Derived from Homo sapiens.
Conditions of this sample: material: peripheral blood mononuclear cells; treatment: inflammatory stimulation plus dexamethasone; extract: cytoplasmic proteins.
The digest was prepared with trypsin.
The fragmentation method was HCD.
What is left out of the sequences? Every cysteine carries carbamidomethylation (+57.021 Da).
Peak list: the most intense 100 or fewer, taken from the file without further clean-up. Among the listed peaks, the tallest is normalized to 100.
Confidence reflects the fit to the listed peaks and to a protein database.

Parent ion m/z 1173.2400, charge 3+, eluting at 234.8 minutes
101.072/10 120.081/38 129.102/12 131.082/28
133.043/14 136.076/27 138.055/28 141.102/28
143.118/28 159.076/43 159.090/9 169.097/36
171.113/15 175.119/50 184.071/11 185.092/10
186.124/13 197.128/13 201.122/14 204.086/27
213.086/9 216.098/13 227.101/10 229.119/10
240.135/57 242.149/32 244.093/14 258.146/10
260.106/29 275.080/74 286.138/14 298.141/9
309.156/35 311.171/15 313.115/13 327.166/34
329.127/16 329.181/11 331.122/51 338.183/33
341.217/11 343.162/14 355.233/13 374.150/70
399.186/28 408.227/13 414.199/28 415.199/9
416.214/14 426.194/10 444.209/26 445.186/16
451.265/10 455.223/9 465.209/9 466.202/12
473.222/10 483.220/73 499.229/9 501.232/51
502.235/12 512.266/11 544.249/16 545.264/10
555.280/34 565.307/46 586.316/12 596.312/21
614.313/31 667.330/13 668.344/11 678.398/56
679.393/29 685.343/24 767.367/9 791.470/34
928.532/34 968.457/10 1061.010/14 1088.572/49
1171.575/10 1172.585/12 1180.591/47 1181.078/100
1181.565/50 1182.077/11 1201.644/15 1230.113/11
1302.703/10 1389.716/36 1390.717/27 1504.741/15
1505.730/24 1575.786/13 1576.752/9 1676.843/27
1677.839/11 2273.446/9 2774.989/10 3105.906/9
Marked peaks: internal-CN = 275.08; b6-H2O = 483.22; internal-VCN = 374.15; internal-PAA = 240.14; y5 = 678.40; b4 = 331.12; b6 = 501.23; y1 = 175.12; y8 = 1088.57; y21(2+) = 1180.59; y4 = 565.31; b2 = 159.08; y11 = 1389.72; internal-PA = 169.10; internal-PAAS = 327.17; y6 = 791.47; internal-PAASVE = 555.28; y7 = 928.53; y2 = 338.18; internal-GIA = 242.15; b7 = 614.31; internal-VC = 260.11; internal-LG-CO = 143.12; internal-PA-CO = 141.10; a2 = 131.08; y11 isotope = 1390.72; y14 = 1676.84; Imm-Y = 136.08; b5 = 444.21; b8 = 685.34; b7-H2O = 596.31; internal-AVCN = 445.19; y12 = 1504.74; internal-NVP = 311.17; y9 = 1201.64; internal-LG = 171.11; Imm-C(cam) = 133.04; a5 = 416.21; internal-GDL = 286.14; internal-AGD = 244.09; internal-GDLG = 343.16; y18(2+) = 1061.01; internal-DL-CO = 201.12; b4-H2O = 313.12; y13 = 1575.79; internal-LGIA = 355.23; b8-H2O = 667.33; b3 = 216.10; internal-VP = 197.13; b6 isotope = 502.24; a7 = 586.32; internal-ILN = 341.22; y22(2+) = 1230.11; y14 isotope = 1677.84; internal-AASV = 329.18; b5-H2O = 426.19; y10 = 1302.70; internal-ASV = 258.15; internal-DL = 229.12; y21-H2O(2+) = 1171.58; y3 = 451.27
Suggested sequence: SAGDLGIAVCNVPAASVEETADSTLCHILNLYR isolated at M+1
Estimated probability: 0.60
Not ruled out: SAGDLGIAVCN(deam)VPAASVEETADSTLCHILNLYR (0.30)
Deamidation and a 13C precursor both add about 1 Da.
Precursor neutral mass: 3516.698 Da (M+1 peak)